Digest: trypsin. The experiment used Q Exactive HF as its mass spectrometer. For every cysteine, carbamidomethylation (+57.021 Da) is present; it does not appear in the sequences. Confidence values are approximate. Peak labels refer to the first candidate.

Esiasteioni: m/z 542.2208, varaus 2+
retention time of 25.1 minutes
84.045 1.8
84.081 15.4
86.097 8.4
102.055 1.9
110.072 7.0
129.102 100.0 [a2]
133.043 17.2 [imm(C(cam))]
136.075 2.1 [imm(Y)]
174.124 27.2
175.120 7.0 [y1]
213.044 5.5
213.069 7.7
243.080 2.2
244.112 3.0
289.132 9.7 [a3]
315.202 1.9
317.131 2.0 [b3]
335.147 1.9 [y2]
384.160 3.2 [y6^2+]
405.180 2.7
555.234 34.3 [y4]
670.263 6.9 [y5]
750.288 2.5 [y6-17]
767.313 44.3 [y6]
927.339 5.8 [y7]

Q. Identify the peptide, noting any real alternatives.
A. GVCPDGYCR
Match confidence: almost certain

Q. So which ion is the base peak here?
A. m/z 129.102 is assigned as a2, that is, the first 2 residues (GV), charge 1+, minus CO.

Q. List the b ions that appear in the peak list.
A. b3.

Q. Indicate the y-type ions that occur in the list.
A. y1, y2, y4, y5, y6 and y7.

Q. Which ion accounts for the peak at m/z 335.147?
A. The peak at m/z 335.147 is the ion y2, which here means the last 2 residues (CR), charge 1+.